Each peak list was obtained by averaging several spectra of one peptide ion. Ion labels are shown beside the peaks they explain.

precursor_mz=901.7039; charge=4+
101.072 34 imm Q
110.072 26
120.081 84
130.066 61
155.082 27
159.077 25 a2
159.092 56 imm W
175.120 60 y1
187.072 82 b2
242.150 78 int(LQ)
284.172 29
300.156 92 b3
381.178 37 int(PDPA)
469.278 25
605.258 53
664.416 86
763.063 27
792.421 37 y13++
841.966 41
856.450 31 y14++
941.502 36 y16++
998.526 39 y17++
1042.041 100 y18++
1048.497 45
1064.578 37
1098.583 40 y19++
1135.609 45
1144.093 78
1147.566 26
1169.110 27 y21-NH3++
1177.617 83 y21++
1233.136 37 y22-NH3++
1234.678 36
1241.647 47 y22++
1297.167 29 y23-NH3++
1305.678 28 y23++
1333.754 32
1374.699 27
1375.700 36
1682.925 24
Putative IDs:
#1 DALQPDPAWQQGTLSNGLQWQVLTTPQRPSDR (90%)
Molecular formula: C157H243N47O51
Monoisotopic mass: 3602.7866 Da
Matched intensity: 54%
Source protein: Protein YhjJ (yhjJ, P37648)
Position in protein: 25-56
Taxon: Escherichia coli

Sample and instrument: Derived from Escherichia coli. Method used for fragmentation: HCD.